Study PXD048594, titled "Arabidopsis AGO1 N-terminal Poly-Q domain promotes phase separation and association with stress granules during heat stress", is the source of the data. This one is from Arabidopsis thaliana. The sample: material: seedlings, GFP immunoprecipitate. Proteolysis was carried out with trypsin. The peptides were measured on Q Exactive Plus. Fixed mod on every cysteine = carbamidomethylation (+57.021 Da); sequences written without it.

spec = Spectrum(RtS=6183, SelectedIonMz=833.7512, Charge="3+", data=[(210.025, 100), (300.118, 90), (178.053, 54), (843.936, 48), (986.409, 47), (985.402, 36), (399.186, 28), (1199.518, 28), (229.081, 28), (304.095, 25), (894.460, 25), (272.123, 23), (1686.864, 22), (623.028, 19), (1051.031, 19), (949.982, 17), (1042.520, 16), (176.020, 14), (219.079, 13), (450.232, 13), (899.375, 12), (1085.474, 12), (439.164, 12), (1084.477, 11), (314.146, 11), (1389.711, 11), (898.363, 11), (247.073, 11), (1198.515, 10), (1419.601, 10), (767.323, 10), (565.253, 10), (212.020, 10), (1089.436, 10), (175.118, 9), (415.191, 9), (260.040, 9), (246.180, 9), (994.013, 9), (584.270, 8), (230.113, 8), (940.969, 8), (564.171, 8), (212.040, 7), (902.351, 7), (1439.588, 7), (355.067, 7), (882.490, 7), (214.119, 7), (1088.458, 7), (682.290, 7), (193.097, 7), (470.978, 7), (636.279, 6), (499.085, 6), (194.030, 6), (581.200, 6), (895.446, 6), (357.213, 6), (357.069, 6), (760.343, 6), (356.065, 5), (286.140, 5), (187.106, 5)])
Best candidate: [Acetyl]-ADAVNAQTPSLSEQYHLEKEVK
Posterior probability: 0.90
PTMs: acetylation on the N-terminus | Chemical formula: C108H171N29O39 | Error: +1.1 ppm | Backbone bonds with an ion: 9 of 21 | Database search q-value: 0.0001 | Protein: Cytochrome c oxidase subunit 6b-1 (COX6B-1, Q9S7L9) | Order taken from the database: A1-D2, P9-L11, S12-E20, V21-K22
Explained peaks: b(3) at 300.118 | y(14)^2 at 843.936 | b(4) at 399.186 | b(2) at 229.081 | y(15)^2 at 894.460 | a(3) at 272.123 | y(14) at 1686.864 | y(18)^2 at 1051.031 | y(16)-NH3^2 at 949.982 | y(18)-NH3^2 at 1042.520 | int NAQ at 314.146 | y(11) at 1389.711 | int NAQT at 415.191 | y(2) at 246.180 | y(17)^2 at 994.013 | b(6) at 584.270 | y(3)-H2O at 357.213 | int DAV at 286.140
Apparently also in the isolation window: DMGYNVSMMADSTSR (2+, m/z 832.84): y(1) at 175.118 | b(2) at 247.073 | b(3) at 304.095 | y(4) at 450.232 | y(5) at 565.253 | b(5) at 581.200 | y(9) at 985.402 | y(10) at 1084.477 | y(11) at 1198.515